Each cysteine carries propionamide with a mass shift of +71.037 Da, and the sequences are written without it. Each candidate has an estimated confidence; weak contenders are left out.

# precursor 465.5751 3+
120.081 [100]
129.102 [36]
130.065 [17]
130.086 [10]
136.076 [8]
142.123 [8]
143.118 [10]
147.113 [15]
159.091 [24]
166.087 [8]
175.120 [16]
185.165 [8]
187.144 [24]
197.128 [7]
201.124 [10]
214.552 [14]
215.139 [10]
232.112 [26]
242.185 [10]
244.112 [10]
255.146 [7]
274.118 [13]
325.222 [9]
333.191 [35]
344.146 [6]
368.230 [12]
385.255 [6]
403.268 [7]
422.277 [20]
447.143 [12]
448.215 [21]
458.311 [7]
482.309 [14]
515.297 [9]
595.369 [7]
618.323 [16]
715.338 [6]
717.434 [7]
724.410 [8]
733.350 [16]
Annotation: 147.113 (y1 +K), 333.191 (y2 +W), 448.215 (y3 +D), 618.323 (y5 +GL), 733.350 (y6 +D), 242.185 (b2 +KL), 515.297 (b4 +SW), 129.102 (y1-H2O), 130.086 (y1-NH3), 715.338 (y6-H2O), 201.124 (int. LS), 274.118 (int. SW), 120.081 (imm F), 159.091 (imm W)
ID: KLSWFDGLDWK (confidence 0.99)
Elemental formula: C68H95N15O17
Bonds covered: 7 of 10
Protein match: cGMP-dependent protein kinase (PANT1444_LOCUS20187, A0A7S0NF65)
Protein positions: 304-314
Precursor neutral mass: 1393.703 Da
Residues whose order the peaks leave open: K1-L2, S3-W4, G7-L8

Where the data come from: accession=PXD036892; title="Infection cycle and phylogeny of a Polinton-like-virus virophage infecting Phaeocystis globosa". Proteolysis: trypsin. Which fragmentation method? HCD.